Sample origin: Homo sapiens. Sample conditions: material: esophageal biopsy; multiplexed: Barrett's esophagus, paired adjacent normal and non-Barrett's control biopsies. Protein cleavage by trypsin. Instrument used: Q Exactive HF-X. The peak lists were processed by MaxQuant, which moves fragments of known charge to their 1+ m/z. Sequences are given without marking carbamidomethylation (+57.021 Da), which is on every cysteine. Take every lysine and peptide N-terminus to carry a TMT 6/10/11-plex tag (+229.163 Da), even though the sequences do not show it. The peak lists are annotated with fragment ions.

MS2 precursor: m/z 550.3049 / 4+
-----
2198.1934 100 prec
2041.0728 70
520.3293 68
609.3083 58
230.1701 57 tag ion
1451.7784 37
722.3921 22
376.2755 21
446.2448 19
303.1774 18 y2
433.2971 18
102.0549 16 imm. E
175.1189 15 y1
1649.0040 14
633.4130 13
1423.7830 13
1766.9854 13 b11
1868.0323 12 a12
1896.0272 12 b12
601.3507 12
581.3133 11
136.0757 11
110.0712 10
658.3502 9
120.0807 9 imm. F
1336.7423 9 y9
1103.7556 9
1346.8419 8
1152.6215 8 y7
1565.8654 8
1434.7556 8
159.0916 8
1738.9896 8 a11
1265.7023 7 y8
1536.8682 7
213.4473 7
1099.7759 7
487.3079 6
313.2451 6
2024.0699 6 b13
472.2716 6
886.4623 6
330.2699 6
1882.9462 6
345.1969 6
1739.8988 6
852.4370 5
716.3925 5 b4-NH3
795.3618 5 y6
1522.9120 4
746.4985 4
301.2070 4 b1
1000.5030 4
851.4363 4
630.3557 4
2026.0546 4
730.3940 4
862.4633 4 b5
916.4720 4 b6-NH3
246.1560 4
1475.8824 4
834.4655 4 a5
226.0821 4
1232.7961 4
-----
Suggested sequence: AFREEAIKFSEEQR
Confidence: 99%
Competing matches: n/a
Elemental formula: C92[13C]8H158N24[15N]2O29 | Calculated monoisotopic mass: 2197.1897 Da | Mass error: +0.4 ppm | Share of listed intensity explained: 36% | Backbone bonds with an ion: 8 of 13 | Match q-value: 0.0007 | Protein match: X-ray repair cross-complementing protein 5 (XRCC5, P13010) | Residues: 641-654 | Species: Homo sapiens | Residues whose order the peaks leave open: F2-E5, F9-E11